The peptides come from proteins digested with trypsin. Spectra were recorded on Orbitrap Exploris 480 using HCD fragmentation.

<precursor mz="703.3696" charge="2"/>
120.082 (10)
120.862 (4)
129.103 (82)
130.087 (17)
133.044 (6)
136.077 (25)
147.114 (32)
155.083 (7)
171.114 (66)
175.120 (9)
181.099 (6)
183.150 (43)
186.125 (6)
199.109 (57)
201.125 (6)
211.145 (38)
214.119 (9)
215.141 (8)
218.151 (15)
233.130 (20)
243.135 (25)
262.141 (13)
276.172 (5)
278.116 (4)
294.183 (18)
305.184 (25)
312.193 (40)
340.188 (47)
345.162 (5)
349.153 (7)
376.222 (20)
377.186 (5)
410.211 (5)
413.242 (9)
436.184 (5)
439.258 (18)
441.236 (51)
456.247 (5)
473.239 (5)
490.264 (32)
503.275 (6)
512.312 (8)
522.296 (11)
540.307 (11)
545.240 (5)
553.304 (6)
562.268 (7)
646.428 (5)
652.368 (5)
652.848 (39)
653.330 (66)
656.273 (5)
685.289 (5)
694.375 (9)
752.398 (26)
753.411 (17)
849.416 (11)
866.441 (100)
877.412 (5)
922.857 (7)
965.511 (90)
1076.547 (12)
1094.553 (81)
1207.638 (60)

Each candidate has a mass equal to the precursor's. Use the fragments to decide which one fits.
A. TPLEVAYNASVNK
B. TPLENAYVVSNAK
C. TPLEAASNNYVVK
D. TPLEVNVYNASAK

Answer: D, TPLEVNVYNASAK.

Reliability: secure, 99%
Labelled peaks:
mz,ion
129.103,y1-18
130.087,y1-17
136.077,immonium Y
147.114,y1
171.114,a2
181.099,b2-18
183.150,internal PL-28
186.125,internal VN-28
199.109,b2
201.125,y2-17
211.145,internal PL
214.119,internal VN
215.141,internal LE-28
218.151,y2
243.135,internal LE
278.116,internal YN
294.183,b3-18
305.184,y3
312.193,b3
340.188,internal PLE
349.153,internal YNA
376.222,y4
377.186,internal NVY
413.242,a4
436.184,internal YNAS
439.258,internal PLEV
441.236,b4
456.247,internal LEVN
473.239,y5-17
490.264,y5
512.312,a5
522.296,b5-18
540.307,b5
553.304,internal PLEVN
652.368,internal PLEVNV
652.848,y12^2+
653.330,y6
694.375,parent-18^2+
752.398,y7
753.411,b7
849.416,y8-17
866.441,y8
965.511,y9
1076.547,y10-18
1094.553,y10
1207.638,y11